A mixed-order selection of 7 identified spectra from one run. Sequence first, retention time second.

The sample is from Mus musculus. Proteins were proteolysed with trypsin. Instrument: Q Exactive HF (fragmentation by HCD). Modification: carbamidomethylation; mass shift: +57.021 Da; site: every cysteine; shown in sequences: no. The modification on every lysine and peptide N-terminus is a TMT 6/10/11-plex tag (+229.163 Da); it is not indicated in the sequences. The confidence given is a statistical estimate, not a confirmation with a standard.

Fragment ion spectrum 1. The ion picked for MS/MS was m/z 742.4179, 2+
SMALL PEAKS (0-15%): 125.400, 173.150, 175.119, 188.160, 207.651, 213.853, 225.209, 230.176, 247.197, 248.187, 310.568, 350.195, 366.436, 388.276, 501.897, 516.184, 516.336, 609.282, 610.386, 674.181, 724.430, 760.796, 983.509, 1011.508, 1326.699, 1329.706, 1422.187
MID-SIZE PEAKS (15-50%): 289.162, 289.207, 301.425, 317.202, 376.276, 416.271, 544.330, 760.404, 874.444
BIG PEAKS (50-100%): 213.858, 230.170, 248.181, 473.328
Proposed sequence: SVQTDNHPK, probability 99%
Ion assignments:
mz,ion
376.276,y1
473.328,y2
610.386,y3
724.430,y4
317.202,b1
416.271,b2
544.330,b3
760.404,b5
874.444,b6
1011.508,b7
289.207,a1
388.276,a2
516.336,a3
983.509,a7
230.170,whole tag
RT: 18.8 min

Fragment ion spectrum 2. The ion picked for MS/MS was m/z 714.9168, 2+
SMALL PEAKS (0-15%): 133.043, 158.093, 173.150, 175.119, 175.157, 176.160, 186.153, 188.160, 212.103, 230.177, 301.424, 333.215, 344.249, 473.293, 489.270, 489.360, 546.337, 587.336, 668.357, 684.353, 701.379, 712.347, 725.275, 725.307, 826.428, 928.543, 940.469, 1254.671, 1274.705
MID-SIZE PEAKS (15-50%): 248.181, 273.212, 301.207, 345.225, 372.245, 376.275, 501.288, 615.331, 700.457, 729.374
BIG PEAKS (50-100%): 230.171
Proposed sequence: AAENNPNIK, probability 99%
Ion assignments:
mz,ion
376.275,y1
489.360,y2
700.457,y4
928.543,y6
301.207,b1
372.245,b2
501.288,b3
615.331,b4
729.374,b5
826.428,b6
940.469,b7
712.347,b5-17
273.212,a1
344.249,a2
473.293,a3
587.336,a4
701.379,a5
212.103,int. NP
230.171,whole tag
RT: 26.2 min

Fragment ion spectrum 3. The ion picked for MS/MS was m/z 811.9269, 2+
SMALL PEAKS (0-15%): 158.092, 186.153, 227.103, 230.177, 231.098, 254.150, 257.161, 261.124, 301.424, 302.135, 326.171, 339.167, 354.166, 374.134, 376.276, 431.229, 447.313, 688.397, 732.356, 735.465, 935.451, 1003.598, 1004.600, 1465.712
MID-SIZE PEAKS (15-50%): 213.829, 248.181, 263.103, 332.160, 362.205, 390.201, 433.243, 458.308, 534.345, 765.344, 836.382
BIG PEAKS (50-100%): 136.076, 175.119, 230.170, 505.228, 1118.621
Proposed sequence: CDPYAVTEAIVR, probability 99%
Ion assignments:
mz,ion
175.119,y1
458.308,y4
688.397,y6
1118.621,y10
390.201,b1
505.228,b2
765.344,b4
836.382,b5
935.451,b6
158.092,y1-17
257.161,y2-17
362.205,a1
231.098,int. TE
261.124,int. PY
302.135,int. TEA
332.160,int. PYA
431.229,int. PYAV
136.076,immonium Y
230.170,whole tag
RT: 54.4 min

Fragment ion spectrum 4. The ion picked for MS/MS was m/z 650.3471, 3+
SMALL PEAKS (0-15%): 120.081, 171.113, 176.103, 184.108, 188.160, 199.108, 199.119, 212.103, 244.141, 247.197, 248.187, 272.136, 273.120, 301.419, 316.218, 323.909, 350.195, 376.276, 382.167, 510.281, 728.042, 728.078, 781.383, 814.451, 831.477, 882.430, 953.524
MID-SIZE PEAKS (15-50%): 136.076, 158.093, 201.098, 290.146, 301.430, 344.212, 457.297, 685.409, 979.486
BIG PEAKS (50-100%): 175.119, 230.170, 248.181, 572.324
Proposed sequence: NLDIERPTYTNLN(deam)R, probability 95%
Ion assignments:
mz,ion
175.119,y1
290.146,y2
781.383,y6
882.430,y7
979.486,y8
344.212,b1
457.297,b2
572.324,b3
685.409,b4
814.451,b5
158.093,y1-17
272.136,y2-18
273.120,y2-17
953.524,b6-17
316.218,a1
171.113,int. PT-28
199.108,int. PT
136.076,immonium Y
230.170,whole tag
RT: 42.9 min

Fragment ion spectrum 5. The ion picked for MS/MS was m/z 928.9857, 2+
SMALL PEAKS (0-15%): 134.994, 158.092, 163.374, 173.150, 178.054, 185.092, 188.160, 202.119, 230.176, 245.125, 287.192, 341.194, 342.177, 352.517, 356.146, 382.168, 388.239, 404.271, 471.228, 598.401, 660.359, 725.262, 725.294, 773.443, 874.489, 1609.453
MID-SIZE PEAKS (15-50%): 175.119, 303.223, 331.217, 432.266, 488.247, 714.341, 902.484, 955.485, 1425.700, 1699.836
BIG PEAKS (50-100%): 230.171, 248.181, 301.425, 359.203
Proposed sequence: TTPMLQ(deam)LQPEEPSR, probability 99%
Ion assignments:
mz,ion
175.119,y1
359.203,y3
488.247,y4
714.341,y6
955.485,y8
1425.700,y12
331.217,b1
432.266,b2
660.359,b4
773.443,b5
902.484,b6
158.092,y1-17
245.125,y2-17
341.194,y3-18
342.177,y3-17
303.223,a1
404.271,a2
874.489,a6
185.092,int. PS
356.146,int. PEE
471.228,int. PMLQ(deam)
230.171,whole tag
RT: 51.6 min

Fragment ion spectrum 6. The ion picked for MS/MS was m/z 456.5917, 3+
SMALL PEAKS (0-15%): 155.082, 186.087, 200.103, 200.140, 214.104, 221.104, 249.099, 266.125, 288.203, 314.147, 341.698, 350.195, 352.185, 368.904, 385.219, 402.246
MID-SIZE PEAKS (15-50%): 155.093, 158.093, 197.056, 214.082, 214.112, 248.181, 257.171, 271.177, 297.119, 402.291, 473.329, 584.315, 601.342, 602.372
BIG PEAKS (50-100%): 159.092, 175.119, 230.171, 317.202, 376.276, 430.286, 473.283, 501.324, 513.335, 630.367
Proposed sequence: SLAEHQANLR, probability 99%
Ion assignments:
mz,ion
175.119,y1
288.203,y2
402.246,y3
473.283,y4
601.342,y5
317.202,b1
430.286,b2
501.324,b3
630.367,b4
158.093,y1-17
271.177,y2-17
385.219,y3-17
584.315,y5-17
402.291,a2
473.329,a3
602.372,a4
186.087,int. AN
200.103,int. QA
266.125,int. HQ
314.147,int. QAN
230.171,whole tag
RT: 22.3 min

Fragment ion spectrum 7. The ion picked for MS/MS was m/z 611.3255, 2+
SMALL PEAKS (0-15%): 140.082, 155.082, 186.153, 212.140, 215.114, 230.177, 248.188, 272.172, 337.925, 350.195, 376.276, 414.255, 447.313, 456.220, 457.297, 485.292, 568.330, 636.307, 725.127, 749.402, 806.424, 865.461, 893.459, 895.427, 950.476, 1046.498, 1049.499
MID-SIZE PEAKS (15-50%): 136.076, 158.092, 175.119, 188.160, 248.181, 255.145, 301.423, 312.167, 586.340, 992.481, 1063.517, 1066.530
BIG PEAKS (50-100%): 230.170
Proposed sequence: PSATYGSGPR, probability 99%
Ion assignments:
mz,ion
175.119,y1
272.172,y2
636.307,y6
895.427,y9
414.255,b2
485.292,b3
586.340,b4
749.402,b5
806.424,b6
893.459,b7
950.476,b8
158.092,y1-17
255.145,y2-17
312.167,y3-17
456.220,y5-17
568.330,b4-18
457.297,a3
865.461,a7
136.076,immonium Y
230.170,whole tag
RT: 21.2 min